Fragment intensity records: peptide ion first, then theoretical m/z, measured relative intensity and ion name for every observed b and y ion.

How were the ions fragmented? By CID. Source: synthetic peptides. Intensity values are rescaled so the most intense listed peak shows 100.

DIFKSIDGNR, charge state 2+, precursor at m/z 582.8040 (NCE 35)
- {175.119, 2.4} = y1
- {229.118, 8.8} = b2
- {287.651, 0.1} = y5 2+
- {289.162, 0.8} = y2
- {296.160, 0.2} = b5 2+
- {331.167, 6.9} = y6 2+
- {346.183, 52.5} = y3
- {376.187, 8.1} = b3
- {395.214, 15.8} = y7 2+
- {410.216, 0.4} = b7 2+
- {461.210, 16.2} = y4
- {468.749, 58.9} = y8 2+
- {495.748, 0.4} = b9 2+
- {504.282, 3.8} = b4
- {525.291, 22.7} = y9 2+
- {574.294, 61.9} = y5
- {591.314, 8.0} = b5
- {661.326, 100.0} = y6
- {704.398, 3.2} = b6
- {789.421, 24.0} = y7
- {819.425, 29.4} = b7
- {876.446, 0.4} = b8
- {936.490, 11.4} = y8
- {990.489, 0.7} = b9

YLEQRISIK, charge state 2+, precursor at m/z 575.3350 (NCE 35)
- {260.197, 10.4} = y2
- {277.155, 30.1} = b2
- {308.711, 0.1} = y5 2+
- {347.229, 13.8} = y3
- {372.740, 14.8} = y6 2+
- {402.224, 1.4} = b6 2+
- {406.197, 11.8} = b3
- {437.261, 30.4} = y7 2+
- {445.740, 7.1} = b7 2+
- {460.313, 11.9} = y4
- {493.803, 36.6} = y8 2+
- {502.282, 1.7} = b8 2+
- {534.256, 1.7} = b4
- {616.414, 14.2} = y5
- {690.357, 19.1} = b5
- {744.473, 50.9} = y6
- {803.441, 22.1} = b6
- {873.515, 96.9} = y7
- {890.473, 43.5} = b7
- {986.599, 7.6} = y8
- {1003.557, 100.0} = b8

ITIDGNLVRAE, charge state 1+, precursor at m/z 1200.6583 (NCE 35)
- {328.223, 0.1} = b3
- {375.199, 0.6} = y3
- {443.250, 0.2} = b4
- {474.267, 1.0} = y4
- {500.271, 0.1} = b5
- {587.351, 1.3} = y5
- {614.314, 0.7} = b6
- {701.394, 0.7} = y6
- {727.398, 0.9} = b7
- {758.416, 100.0} = y7
- {826.467, 0.7} = b8
- {873.442, 3.9} = y8
- {982.568, 10.4} = b9
- {986.527, 1.1} = y9
- {1053.605, 10.0} = b10
- {1087.574, 1.0} = y10

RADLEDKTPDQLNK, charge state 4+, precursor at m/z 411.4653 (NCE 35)
- {131.081, 0.5} = y2 2+
- {147.113, 1.5} = y1
- {172.090, 0.6} = b3 2+
- {228.146, 2.7} = b2
- {228.632, 2.7} = b4 2+
- {251.653, 3.3} = y4 2+
- {261.156, 5.5} = y2
- {293.153, 25.4} = b5 2+
- {309.166, 0.9} = y5 2+
- {310.494, 1.2} = b8 3+
- {315.178, 2.1} = y8 3+
- {343.172, 18.1} = b3
- {350.667, 2.0} = b6 2+
- {353.521, 3.2} = y9 3+
- {357.693, 2.6} = y6 2+
- {374.240, 14.6} = y3
- {381.188, 8.0} = b10 3+
- {396.535, 13.1} = y10 3+
- {423.874, 7.6} = b11 3+
- {434.230, 3.8} = y11 3+
- {456.257, 45.4} = b4
- {461.569, 2.3} = b12 3+
- {465.238, 2.8} = b8 2+
- {472.264, 4.6} = y8 2+
- {472.572, 2.6} = y12 3+
- {496.251, 1.7} = y13 3+
- {502.298, 10.9} = y4
- {513.764, 1.7} = b9 2+
- {529.777, 100.0} = y9 2+
- {571.278, 10.4} = b10 2+
- {585.299, 17.7} = b5
- {594.299, 17.7} = y10 2+
- {617.325, 0.7} = y5
- {635.307, 4.4} = b11 2+
- {650.841, 0.7} = y11 2+
- {700.326, 0.2} = b6
- {708.354, 0.7} = y12 2+
- {714.378, 0.5} = y6
- {748.871, 0.1} = b13 2+
- {815.426, 0.5} = y7
- {828.421, 0.5} = b7
- {929.469, 0.1} = b8
- {943.521, 0.1} = y8

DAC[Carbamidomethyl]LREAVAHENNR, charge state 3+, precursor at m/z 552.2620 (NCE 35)
- {175.119, 2.7} = y1
- {187.071, 3.1} = b2
- {289.162, 3.7} = y2
- {308.647, 0.6} = b5 2+
- {335.157, 86.7} = y5 2+
- {347.102, 6.6} = b3
- {370.675, 49.6} = y6 2+
- {373.169, 4.7} = b6 2+
- {403.205, 33.4} = y3
- {408.687, 14.9} = b7 2+
- {420.210, 9.0} = y7 2+
- {455.728, 25.6} = y8 2+
- {458.221, 19.9} = b8 2+
- {460.186, 1.7} = b4
- {493.740, 10.9} = b9 2+
- {520.249, 9.1} = y9 2+
- {532.247, 100.0} = y4
- {562.269, 17.7} = b10 2+
- {598.300, 8.4} = y10 2+
- {616.287, 4.7} = b5
- {626.791, 32.8} = b11 2+
- {654.842, 24.0} = y11 2+
- {669.306, 76.9} = y5
- {683.812, 6.2} = b12 2+
- {734.857, 32.3} = y12 2+
- {740.343, 56.2} = y6
- {745.330, 20.8} = b6
- {770.376, 1.5} = y13 2+
- {816.367, 32.3} = b7
- {839.412, 5.0} = y7
- {910.449, 1.2} = y8
- {915.435, 42.4} = b8
- {986.472, 63.5} = b9
- {1039.492, 0.6} = y9
- {1123.531, 0.5} = b10

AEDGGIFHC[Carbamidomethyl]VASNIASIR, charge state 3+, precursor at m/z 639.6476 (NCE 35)
- {201.087, 4.9} = b2
- {280.182, 0.6} = y5 2+
- {288.203, 1.5} = y2
- {316.114, 3.7} = b3
- {337.203, 0.6} = y6 2+
- {373.135, 1.1} = b4
- {375.235, 13.1} = y3
- {380.719, 1.9} = y7 2+
- {414.188, 0.3} = b8 2+
- {416.238, 0.8} = y8 2+
- {430.157, 0.5} = b5
- {446.272, 74.9} = y4
- {465.772, 0.3} = y9 2+
- {494.203, 1.4} = b9 2+
- {543.241, 4.2} = b6
- {543.737, 12.8} = b10 2+
- {545.787, 1.3} = y10 2+
- {559.356, 12.5} = y5
- {579.256, 15.7} = b11 2+
- {614.317, 7.6} = y11 2+
- {622.772, 7.4} = b12 2+
- {673.399, 9.0} = y6
- {679.793, 21.0} = b13 2+
- {687.851, 18.7} = y12 2+
- {690.309, 2.4} = b7
- {736.335, 43.2} = b14 2+
- {744.393, 4.4} = y13 2+
- {760.431, 18.5} = y7
- {771.854, 12.0} = b15 2+
- {772.904, 8.8} = y14 2+
- {801.414, 17.1} = y15 2+
- {815.370, 3.3} = b16 2+
- {827.368, 1.9} = b8
- {831.468, 13.9} = y8
- {858.928, 100.0} = y16 2+
- {871.912, 2.3} = b17 2+
- {923.449, 1.4} = y17 2+
- {930.537, 1.0} = y9
- {987.399, 0.7} = b9
- {1086.467, 2.9} = b10
- {1090.567, 1.0} = y10
- {1157.504, 3.3} = b11
- {1227.626, 0.2} = y11
- {1244.536, 0.9} = b12
- {1358.579, 0.5} = b13
- {1374.695, 0.1} = y12
- {1471.663, 0.1} = b14
- {1542.701, 0.2} = b15
- {1544.800, 0.1} = y14

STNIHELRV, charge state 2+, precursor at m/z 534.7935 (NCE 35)
- {189.087, 2.8} = b2
- {274.187, 7.8} = y2
- {303.130, 14.1} = b3
- {327.190, 14.3} = y5 2+
- {383.732, 6.6} = y6 2+
- {387.271, 31.7} = y3
- {398.203, 2.0} = b7 2+
- {416.214, 9.1} = b4
- {440.754, 39.8} = y7 2+
- {476.254, 35.1} = b8 2+
- {491.277, 10.3} = y8 2+
- {516.314, 57.6} = y4
- {553.273, 11.6} = b5
- {653.373, 100.0} = y5
- {682.315, 17.2} = b6
- {766.457, 15.6} = y6
- {795.400, 5.2} = b7
- {880.500, 10.8} = y7
- {951.501, 0.2} = b8
- {981.548, 0.1} = y8

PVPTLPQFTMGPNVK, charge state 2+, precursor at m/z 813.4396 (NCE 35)
- {246.181, 0.1} = y2
- {294.181, 1.8} = b3
- {395.229, 1.3} = b4
- {447.231, 0.2} = y8 2+
- {457.277, 1.5} = y4
- {508.313, 4.9} = b5
- {511.260, 1.2} = y9 2+
- {514.298, 1.6} = y5
- {559.787, 1.5} = y10 2+
- {605.366, 0.2} = b6
- {616.329, 1.9} = y11 2+
- {645.339, 1.5} = y6
- {715.379, 100.0} = y13 2+
- {733.424, 0.3} = b7
- {746.387, 1.7} = y7
- {764.913, 1.6} = y14 2+
- {880.493, 0.5} = b8
- {893.455, 0.6} = y8
- {981.540, 0.5} = b9
- {1021.514, 0.5} = y9
- {1112.581, 0.7} = b10
- {1118.566, 28.6} = y10
- {1169.602, 0.6} = b11
- {1231.650, 1.3} = y11
- {1266.655, 0.2} = b12
- {1332.698, 0.5} = y12
- {1380.698, 0.3} = b13
- {1429.751, 5.3} = y13
- {1479.766, 0.6} = b14
- {1528.819, 0.1} = y14